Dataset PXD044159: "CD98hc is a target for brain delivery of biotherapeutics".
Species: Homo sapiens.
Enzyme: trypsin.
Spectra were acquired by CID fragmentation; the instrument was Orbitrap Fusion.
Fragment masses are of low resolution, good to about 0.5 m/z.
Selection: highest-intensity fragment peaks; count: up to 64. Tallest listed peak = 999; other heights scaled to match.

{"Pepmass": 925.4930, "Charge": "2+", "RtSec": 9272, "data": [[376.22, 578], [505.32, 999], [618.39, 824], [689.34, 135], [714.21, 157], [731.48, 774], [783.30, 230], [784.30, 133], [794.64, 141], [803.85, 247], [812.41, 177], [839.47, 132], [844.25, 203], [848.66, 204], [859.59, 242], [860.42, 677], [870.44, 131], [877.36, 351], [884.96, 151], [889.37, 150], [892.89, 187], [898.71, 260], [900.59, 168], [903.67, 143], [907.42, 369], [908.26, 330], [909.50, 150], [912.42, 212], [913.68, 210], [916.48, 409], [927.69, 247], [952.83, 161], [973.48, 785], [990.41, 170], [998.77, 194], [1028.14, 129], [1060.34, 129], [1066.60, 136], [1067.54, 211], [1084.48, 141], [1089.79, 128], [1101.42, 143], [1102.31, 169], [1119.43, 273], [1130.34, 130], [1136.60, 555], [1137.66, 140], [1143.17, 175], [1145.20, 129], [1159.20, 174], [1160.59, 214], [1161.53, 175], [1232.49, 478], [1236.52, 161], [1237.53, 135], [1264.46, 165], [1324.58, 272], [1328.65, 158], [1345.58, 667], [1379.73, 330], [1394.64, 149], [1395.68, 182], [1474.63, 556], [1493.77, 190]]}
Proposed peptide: DQLNDQYLELLEK[TMT6plex]
Assignment confidence: confident
Modified residues: a TMT 6/10/11-plex tag on K13; Calculated monoisotopic mass: 1848.9672 Da; Backbone bonds with an ion: 10 of 12; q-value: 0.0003; Species: Homo sapiens; Neutral mass: 1848.971 Da; Residues the ladder does not order: D1-Q2, D5-Q6
Interpreted peaks: y1 (376.22), y2 (505.32), y3 (618.39), y4 (731.48), y5 (860.42), y6 (973.48), y7 (1136.60), y9 (1379.73), y10 (1493.77), y11^2 (803.85), b6 (714.21), b7 (877.36), b8 (990.41), b9 (1119.43), b10 (1232.49), b11 (1345.58), b12 (1474.63), b9-18 (1101.42), b9-17 (1102.31), b11-17 (1328.65), parent-18^2 (916.48), y7+i (1137.66)